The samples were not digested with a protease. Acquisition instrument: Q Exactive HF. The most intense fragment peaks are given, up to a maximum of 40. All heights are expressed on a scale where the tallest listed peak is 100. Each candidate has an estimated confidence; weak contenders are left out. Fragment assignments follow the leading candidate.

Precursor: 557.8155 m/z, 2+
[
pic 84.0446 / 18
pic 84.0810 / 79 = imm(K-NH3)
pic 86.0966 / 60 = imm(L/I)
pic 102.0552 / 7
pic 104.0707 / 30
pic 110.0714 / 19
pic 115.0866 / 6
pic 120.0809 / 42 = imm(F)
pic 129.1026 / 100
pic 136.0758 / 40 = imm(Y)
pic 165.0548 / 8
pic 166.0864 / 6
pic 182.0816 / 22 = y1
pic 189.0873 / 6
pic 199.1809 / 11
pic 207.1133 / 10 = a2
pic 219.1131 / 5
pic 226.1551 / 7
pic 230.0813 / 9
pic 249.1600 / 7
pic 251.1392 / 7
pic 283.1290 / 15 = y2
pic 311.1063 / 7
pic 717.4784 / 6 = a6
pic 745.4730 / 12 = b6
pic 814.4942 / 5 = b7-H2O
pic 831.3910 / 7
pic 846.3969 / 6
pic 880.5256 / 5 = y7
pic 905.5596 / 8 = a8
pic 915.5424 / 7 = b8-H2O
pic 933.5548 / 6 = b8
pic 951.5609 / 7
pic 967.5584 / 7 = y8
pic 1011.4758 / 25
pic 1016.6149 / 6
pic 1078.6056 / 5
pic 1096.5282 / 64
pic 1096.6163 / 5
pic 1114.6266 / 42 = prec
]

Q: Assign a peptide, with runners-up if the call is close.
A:
1. FSKRLLSTY | 99%

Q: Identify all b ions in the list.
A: b6 and b8.